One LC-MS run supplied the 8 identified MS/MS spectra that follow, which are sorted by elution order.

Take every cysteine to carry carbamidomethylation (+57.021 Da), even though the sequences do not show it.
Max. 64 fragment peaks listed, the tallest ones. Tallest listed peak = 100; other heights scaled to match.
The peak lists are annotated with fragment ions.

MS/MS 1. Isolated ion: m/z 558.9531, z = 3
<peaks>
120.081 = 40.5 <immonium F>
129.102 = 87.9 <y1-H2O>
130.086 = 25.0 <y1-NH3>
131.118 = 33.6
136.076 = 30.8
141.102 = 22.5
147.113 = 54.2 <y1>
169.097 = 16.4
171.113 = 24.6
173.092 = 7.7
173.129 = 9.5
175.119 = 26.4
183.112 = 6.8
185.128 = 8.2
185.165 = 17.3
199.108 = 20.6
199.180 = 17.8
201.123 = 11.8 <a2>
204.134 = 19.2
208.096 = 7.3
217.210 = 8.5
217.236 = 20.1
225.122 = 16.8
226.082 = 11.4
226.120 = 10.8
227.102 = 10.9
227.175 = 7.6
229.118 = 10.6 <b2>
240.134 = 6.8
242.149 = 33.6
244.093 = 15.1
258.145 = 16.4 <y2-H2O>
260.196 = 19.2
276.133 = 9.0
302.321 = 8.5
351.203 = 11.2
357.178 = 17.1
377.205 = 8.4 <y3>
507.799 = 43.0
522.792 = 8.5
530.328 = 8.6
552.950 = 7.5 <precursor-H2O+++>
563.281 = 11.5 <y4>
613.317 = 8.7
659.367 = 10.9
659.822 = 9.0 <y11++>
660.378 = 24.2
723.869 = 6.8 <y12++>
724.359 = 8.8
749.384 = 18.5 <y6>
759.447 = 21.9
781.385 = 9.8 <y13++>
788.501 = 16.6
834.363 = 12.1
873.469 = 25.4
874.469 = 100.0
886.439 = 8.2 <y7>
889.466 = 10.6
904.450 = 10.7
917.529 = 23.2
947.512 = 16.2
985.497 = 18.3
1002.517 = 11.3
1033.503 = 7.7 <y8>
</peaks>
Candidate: IDKEGVFHSVWTEK
Confidence: high, 99%
Another precursor seems to contribute: LQDVEILER/2 at m/z 557.81, with 175.119: y1; 242.149: b2; 357.178: b3; 530.328: y4; 659.367: y5; 873.469: y7

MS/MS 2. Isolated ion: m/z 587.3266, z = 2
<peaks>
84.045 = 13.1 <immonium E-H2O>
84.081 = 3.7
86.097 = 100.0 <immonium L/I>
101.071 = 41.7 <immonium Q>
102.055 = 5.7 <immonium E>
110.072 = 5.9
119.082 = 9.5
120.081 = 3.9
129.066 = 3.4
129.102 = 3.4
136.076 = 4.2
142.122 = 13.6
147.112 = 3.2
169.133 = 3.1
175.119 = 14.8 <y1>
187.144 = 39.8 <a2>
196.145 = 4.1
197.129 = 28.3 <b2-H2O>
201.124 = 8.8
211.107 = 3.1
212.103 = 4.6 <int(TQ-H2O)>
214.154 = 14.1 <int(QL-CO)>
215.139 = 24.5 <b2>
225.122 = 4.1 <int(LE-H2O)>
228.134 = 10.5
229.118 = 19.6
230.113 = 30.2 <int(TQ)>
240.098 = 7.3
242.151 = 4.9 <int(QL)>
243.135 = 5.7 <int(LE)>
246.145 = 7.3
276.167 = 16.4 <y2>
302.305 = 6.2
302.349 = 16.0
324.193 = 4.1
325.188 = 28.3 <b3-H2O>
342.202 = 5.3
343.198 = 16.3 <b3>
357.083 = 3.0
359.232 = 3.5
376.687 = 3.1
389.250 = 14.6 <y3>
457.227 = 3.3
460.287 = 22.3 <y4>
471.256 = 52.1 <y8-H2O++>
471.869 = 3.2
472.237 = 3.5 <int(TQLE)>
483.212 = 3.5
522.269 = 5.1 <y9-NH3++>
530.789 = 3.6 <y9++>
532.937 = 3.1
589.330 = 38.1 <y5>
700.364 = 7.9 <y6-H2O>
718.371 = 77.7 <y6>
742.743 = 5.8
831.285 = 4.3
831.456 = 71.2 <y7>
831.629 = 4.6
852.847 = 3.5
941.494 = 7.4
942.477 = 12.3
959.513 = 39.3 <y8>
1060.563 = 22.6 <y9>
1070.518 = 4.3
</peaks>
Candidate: ITQLEEALTR
Confidence: high, 99%

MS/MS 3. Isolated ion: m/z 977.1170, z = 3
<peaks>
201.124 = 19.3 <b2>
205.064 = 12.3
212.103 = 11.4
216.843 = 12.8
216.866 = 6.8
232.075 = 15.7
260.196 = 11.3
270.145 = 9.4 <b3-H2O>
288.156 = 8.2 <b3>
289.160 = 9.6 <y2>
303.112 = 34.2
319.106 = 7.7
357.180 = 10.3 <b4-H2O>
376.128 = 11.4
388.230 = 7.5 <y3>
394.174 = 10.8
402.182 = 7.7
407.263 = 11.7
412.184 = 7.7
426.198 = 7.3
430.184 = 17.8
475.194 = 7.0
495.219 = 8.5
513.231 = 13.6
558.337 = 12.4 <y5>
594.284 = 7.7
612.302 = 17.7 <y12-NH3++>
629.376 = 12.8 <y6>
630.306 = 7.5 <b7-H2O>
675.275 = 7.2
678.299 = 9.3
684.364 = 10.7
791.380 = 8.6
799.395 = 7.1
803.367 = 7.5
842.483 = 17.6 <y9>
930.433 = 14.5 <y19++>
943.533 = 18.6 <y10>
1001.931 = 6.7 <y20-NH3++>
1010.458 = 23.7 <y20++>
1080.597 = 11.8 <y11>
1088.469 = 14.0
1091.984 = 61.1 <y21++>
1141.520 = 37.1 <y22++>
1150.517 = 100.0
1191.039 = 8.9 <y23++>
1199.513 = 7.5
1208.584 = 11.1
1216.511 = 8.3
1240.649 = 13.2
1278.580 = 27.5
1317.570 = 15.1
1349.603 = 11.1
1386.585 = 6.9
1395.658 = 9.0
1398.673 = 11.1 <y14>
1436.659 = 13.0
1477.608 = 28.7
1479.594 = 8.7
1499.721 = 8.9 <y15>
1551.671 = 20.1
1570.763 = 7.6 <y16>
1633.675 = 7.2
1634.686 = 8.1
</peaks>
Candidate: SLSSSSVVYCSSDATSACHTGGVAGIVNR
Confidence: high, 99%
Another precursor seems to contribute: M(+15.99)GNGVCTQCEDNYFLK/2 at m/z 976.40, with 205.064: b2; 260.196: y2; 319.106: b3; 376.128: b4; 407.263: y3; 475.194: b5; 799.395: y6; 1088.469: y8; 1317.570: y10; 1477.608: y11

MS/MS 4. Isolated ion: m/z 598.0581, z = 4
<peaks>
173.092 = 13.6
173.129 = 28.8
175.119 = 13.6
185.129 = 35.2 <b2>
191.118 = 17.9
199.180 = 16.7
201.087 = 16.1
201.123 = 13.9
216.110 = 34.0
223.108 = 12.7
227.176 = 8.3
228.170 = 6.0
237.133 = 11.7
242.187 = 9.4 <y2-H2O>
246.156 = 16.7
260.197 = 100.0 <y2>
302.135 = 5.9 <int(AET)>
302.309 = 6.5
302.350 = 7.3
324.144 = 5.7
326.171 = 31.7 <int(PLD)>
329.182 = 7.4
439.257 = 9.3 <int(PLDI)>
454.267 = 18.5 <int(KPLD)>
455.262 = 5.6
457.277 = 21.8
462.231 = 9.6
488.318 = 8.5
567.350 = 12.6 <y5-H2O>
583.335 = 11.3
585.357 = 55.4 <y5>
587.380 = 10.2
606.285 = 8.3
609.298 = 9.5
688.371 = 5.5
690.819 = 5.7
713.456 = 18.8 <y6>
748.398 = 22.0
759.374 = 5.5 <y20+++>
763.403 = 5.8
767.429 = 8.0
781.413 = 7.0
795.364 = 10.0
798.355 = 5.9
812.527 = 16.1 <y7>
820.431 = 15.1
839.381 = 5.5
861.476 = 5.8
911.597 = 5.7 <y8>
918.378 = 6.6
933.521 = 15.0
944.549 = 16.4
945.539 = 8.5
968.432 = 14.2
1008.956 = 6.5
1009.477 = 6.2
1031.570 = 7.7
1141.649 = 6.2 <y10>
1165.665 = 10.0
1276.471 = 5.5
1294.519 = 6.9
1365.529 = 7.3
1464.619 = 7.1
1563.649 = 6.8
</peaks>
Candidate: IAETYNHSGFQDDVVKPLDIK
Confidence: fairly high, 90%

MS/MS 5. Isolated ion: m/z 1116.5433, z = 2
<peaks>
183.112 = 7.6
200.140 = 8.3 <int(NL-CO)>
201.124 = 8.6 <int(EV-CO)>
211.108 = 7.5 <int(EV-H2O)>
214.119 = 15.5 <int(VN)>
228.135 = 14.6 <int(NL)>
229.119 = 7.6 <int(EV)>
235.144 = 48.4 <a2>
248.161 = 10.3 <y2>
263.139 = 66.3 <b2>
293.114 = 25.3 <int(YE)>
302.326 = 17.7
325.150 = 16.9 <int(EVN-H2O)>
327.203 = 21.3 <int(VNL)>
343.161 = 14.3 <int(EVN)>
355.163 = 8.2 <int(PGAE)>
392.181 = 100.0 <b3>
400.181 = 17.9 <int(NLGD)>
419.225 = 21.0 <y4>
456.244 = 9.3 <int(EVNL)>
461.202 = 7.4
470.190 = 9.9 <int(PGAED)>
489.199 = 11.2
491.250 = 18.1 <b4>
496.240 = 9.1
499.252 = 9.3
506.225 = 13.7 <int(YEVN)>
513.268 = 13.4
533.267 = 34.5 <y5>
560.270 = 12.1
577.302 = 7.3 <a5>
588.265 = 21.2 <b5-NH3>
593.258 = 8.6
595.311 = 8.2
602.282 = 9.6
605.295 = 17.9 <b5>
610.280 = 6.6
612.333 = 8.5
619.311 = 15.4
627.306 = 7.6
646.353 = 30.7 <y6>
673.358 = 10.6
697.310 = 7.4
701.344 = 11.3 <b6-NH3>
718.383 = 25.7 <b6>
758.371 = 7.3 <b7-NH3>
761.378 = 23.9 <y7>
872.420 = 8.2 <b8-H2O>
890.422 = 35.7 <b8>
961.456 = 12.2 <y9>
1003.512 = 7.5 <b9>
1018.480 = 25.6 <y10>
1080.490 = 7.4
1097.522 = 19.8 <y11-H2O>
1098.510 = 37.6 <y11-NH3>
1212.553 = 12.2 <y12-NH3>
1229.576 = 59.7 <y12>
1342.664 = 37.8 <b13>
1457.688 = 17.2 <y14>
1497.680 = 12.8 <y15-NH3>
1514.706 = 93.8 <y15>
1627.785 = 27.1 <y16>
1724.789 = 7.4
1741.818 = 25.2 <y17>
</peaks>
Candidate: VYEVNLGDLNPGAEDLNGNTK
Confidence: high, 99%

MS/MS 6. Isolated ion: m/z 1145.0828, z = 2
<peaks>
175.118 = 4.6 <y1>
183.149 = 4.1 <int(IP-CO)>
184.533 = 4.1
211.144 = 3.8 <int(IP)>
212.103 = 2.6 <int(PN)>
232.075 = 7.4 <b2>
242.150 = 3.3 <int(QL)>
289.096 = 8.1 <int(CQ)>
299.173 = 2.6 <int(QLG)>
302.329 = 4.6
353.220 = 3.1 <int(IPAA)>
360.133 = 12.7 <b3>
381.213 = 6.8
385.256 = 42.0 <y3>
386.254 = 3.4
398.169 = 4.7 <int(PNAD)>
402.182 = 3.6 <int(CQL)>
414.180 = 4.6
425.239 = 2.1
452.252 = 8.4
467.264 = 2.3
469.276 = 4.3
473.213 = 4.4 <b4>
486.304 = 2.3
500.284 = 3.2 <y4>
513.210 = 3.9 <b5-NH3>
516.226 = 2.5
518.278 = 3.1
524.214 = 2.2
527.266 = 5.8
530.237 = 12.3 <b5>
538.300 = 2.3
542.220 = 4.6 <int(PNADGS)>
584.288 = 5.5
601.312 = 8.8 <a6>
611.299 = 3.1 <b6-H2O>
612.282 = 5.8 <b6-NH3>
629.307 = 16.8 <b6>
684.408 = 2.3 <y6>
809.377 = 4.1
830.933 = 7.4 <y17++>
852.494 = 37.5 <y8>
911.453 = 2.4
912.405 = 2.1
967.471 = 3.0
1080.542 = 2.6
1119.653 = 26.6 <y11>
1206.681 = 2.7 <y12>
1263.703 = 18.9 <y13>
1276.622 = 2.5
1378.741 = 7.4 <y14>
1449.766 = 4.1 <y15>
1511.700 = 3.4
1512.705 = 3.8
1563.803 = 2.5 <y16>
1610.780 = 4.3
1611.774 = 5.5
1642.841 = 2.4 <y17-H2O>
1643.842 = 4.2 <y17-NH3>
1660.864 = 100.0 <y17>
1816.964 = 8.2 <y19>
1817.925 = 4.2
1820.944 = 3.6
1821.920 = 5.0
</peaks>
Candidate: ACQLGVPNADGSPGIPAALDPIR
Confidence: high, 99%

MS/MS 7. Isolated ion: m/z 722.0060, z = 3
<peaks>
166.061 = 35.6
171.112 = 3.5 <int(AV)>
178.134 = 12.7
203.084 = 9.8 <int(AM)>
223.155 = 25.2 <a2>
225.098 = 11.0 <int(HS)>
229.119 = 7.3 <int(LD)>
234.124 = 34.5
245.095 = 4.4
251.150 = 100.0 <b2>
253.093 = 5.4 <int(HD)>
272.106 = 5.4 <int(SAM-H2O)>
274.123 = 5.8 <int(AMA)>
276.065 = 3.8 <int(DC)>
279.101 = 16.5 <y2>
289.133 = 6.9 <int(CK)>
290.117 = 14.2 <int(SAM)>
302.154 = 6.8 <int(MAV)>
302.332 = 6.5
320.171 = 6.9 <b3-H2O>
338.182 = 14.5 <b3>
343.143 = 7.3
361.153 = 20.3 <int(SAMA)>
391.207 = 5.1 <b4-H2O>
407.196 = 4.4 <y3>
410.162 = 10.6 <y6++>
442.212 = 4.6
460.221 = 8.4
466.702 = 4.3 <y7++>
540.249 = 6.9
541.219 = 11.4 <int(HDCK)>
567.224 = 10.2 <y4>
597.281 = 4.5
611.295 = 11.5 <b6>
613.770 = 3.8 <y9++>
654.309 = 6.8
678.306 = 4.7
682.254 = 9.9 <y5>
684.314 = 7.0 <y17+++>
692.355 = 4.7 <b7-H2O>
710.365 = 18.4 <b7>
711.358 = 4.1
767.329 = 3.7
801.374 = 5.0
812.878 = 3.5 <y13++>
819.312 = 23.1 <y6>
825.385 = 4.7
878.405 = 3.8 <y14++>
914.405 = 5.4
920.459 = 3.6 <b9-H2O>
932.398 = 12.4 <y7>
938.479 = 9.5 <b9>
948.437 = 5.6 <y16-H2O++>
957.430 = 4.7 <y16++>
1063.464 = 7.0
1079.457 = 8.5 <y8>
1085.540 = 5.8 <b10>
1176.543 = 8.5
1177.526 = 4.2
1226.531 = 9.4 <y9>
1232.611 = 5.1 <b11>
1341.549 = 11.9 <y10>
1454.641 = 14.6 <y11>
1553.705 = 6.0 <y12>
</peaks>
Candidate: LHSAMAVLDFFLHDCKME
Confidence: high, 99%

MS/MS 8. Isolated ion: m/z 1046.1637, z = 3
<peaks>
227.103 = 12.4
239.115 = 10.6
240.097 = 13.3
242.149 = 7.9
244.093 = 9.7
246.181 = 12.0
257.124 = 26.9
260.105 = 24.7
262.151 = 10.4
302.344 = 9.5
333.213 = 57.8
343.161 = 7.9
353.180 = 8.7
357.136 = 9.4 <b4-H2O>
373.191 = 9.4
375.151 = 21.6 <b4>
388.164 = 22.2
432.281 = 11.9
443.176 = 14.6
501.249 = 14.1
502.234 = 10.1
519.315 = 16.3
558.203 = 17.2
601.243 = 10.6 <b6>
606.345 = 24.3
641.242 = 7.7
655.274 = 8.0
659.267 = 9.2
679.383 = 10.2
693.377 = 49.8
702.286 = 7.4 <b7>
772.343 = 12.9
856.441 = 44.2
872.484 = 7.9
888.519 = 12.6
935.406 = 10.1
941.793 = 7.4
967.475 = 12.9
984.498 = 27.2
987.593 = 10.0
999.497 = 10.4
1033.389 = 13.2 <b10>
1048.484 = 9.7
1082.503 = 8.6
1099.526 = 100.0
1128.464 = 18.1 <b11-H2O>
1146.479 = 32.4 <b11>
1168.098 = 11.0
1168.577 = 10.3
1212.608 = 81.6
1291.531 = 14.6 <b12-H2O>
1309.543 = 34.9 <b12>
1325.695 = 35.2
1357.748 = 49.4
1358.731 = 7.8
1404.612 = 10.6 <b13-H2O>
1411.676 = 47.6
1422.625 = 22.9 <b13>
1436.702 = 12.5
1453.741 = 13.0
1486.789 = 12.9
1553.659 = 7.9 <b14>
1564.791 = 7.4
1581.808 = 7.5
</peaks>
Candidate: ASTDPETDDTLYLMQQLIDKYSTSATTK
Confidence: fairly high, 90%

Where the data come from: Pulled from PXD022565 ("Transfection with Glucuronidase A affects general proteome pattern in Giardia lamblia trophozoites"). The biological material was derived from Giardia duodenalis assemblage B. For digestion, trypsin was used. Setup: Q Exactive HF, HCD.